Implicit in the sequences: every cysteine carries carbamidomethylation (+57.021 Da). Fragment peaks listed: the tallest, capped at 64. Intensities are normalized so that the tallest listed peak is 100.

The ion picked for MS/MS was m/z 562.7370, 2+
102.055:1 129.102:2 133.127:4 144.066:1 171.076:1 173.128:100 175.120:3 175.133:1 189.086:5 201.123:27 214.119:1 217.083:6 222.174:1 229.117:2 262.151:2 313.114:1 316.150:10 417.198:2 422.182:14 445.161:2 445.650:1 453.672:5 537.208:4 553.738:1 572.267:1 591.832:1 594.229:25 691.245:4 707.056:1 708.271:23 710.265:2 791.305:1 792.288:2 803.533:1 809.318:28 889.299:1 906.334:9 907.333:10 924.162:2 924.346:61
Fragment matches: 173.128 is a(2), 924.346 is y(8), 809.318 is y(7), 201.123 is b(2), 594.229 is y(5), 708.271 is y(6), 422.182 is y(3), 316.150 is b(3), 907.333 is y(8)-H2O iso1, 906.334 is y(8)-H2O, 217.083 is internal DT, 453.672 is y(8)-H2O++, 189.086 is internal DT-CO, 537.208 is y(4), 691.245 is y(6)-NH3, 175.120 is y(1), 417.198 is b(4), 792.288 is y(7)-NH3, 229.117 is internal LD, 262.151 is y(2), 791.305 is y(7)-H2O
Sequence: SLDTNGDCSR - very strong
Precursor mass error: +2.7 ppm
Explained intensity: 93%
Precursor neutral mass: 1123.459 Da

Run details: The material is from Homo sapiens. Conditions of this sample: extract: whole proteome; method: triplex SILAC (light/medium/heavy), basic reversed-phase fractionation, Q Exactive; silac mix: light lenalidomide 1 uM, medium lenalidomide 10 uM, heavy DMSO; fraction: 04. The peptides result from digestion with trypsin. Fragmentation was done with HCD.